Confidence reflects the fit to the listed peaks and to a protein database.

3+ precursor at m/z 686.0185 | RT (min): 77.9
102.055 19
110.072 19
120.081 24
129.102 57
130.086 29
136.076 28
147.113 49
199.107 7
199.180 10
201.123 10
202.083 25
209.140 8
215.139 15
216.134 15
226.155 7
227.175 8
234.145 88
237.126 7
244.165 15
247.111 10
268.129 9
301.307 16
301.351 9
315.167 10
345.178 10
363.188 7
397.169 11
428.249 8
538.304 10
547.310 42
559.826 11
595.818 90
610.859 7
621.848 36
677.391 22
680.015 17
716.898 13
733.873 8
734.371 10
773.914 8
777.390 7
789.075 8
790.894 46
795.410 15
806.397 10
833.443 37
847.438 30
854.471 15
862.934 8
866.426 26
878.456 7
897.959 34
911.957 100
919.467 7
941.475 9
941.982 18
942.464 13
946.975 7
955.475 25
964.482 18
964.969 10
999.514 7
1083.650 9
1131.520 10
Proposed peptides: {"SNLLSRFTRN(deam)EFNLESK": "98%"}
Mods: deamidation on N10 | Precursor error: -2.4 ppm | Cleavages seen: 10 of 16 | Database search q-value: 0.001 | Order not fixed by the main ion series: S1-N2, S5-R9, E11-F12
Marked peaks:
102.055 19 immonium E
110.072 19 ?
120.081 24 immonium F
129.102 57 y1-18
130.086 29 y1-17
136.076 28 ?
147.113 49 y1
199.107 7 ?
199.180 10 internal-LL-28
201.123 10 internal-LS
202.083 25 b2
209.140 8 ?
215.139 15 ?
216.134 15 y2-18
226.155 7 ?
227.175 8 internal-LL
234.145 88 y2
237.126 7 ?
244.165 15 ?
247.111 10 ?
268.129 9 ?
301.307 16 ?
301.351 9 ?
315.167 10 b3
345.178 10 y3-18
363.188 7 y3
397.169 11 ?
428.249 8 b4
538.304 10 b9(2+)
547.310 42 ?
559.826 11 ?
595.818 90 b10(2+)
610.859 7 ?
621.848 36 ?
677.391 22 ?
680.015 17 precursor-18(3+)
716.898 13 ?
733.873 8 b12(2+)
734.371 10 b12(2+) isotope
773.914 8 ?
777.390 7 ?
789.075 8 ?
790.894 46 b13(2+)
795.410 15 ?
806.397 10 y13-17(2+)
833.443 37 ?
847.438 30 b14(2+)
854.471 15 ?
862.934 8 y14-17(2+)
866.426 26 y7
878.456 7 ?
897.959 34 ?
911.957 100 b15(2+)
919.467 7 ?
941.475 9 ?
941.982 18 ?
942.464 13 ?
946.975 7 ?
955.475 25 b16(2+)
964.482 18 ?
964.969 10 ?
999.514 7 ?
1083.650 9 ?
1131.520 10 ?

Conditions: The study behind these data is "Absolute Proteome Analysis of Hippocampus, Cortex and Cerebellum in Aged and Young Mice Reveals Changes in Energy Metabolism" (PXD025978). The sample was sourced from Mus musculus. Recorded for this sample: strain: C57BL/10J; extract: SDS lysate, MED FASP LysC and trypsin digest. Enzyme: trypsin. Acquired on Q Exactive HF with HCD.